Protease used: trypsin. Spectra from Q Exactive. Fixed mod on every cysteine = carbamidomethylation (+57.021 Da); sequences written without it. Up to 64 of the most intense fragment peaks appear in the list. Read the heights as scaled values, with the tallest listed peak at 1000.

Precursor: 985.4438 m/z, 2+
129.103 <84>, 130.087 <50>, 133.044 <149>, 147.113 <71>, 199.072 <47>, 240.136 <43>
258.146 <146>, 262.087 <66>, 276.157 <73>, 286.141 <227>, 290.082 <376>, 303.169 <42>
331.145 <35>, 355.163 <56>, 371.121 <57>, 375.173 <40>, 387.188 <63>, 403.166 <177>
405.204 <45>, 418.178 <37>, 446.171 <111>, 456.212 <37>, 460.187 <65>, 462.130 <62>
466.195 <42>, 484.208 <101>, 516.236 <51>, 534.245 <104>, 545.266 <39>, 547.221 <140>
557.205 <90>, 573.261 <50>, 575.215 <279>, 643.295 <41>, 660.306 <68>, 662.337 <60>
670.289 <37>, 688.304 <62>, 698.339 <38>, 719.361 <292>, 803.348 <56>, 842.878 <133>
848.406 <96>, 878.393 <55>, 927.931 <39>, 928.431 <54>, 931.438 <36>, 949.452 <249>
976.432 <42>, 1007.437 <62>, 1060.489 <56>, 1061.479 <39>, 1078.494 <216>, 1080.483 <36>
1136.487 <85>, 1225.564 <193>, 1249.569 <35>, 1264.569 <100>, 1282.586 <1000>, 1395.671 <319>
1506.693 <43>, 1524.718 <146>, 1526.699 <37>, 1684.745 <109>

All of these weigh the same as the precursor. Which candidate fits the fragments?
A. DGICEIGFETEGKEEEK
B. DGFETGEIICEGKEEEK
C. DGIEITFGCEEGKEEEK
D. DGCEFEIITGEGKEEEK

The peptide is DGICEIGFETEGKEEEK (A).

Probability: 99%
Fragment annotation:
1282.586,y11
290.082,internal CE
1395.671,y12
719.361,y6
575.215,b5
949.452,y8
286.141,b3
1078.494,y9
1225.564,y10
403.166,internal ICE
133.044,imm(C(cam))
258.146,a3
1524.718,y13
547.221,a5
842.878,y14^2+
446.171,b4
1684.745,y14
534.245,y4
1264.569,y11-18
848.406,y7
557.205,b5-18
129.103,y1-18
276.157,y2
147.113,y1
660.306,a6
262.087,internal CE-28
460.187,internal GICE
387.188,y3-18
688.304,b6
662.337,y5
1060.489,y9-18
928.431,y16^2+ isotope
516.236,y4-18
130.087,y1-17
405.204,y3
1506.693,y13-18
976.432,parent-18^2+
927.931,y16^2+
1061.479,y9-17
698.339,y12^2+
418.178,a4
670.289,b6-18
931.438,y8-18
331.145,internal GIC